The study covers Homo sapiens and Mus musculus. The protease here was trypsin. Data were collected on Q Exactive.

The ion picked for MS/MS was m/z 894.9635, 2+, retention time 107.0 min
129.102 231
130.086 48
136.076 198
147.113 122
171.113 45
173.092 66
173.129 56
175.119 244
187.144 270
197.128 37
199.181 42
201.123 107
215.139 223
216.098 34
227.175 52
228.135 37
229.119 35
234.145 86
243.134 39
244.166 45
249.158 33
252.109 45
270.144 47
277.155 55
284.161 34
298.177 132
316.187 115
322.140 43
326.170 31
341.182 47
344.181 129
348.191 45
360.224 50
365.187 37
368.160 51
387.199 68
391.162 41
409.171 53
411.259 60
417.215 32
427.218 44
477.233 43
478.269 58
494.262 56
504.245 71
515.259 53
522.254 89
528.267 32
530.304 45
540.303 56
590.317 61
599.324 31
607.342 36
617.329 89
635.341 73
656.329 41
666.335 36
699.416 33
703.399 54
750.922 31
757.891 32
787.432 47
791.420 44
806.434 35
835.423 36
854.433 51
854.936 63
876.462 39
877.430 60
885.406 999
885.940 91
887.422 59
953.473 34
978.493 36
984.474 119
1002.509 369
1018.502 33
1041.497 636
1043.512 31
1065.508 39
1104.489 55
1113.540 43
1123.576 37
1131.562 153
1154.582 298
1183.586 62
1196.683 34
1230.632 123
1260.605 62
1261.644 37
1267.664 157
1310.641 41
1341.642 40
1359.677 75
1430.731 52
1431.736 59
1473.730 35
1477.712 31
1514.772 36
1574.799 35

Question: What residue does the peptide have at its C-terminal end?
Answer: The residue is arginine (R).

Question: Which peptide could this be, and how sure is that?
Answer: LSSAYLLGVPGSEQPDR (0.99)

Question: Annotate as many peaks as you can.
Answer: 885.406 is y8; 1041.497 is y10; 1154.582 is y11; 175.119 is y1; 136.076 is Imm-Y; 1267.664 is y12; 984.474 is y9; 201.123 is b2; 522.254 is b5; 617.329 is b6-H2O; 635.341 is b6; 504.245 is b5-H2O; 387.199 is y3; 1431.736 is y13 13C; 494.262 is a5; 173.129 is a2; 277.155 is internal YL; 409.171 is internal SSAY; 515.259 is y4; 1430.731 is y13; 227.175 is internal LL; 787.432 is b8-H2O; 341.182 is b4-H2O; 270.144 is b3-H2O; 171.113 is internal LG; 348.191 is internal AYL; 322.140 is internal SAY; 199.181 is internal LL-CO; 197.128 is internal VP; 607.342 is a6; 249.158 is internal YL-CO
Probable co-eluting peptide: TITLEVEPSDTIENVK (2+, m/z 894.47): 147.113 is y1; 215.139 is b2; 316.187 is b3; 360.224 is y3; 703.399 is y6; 1002.509 is y9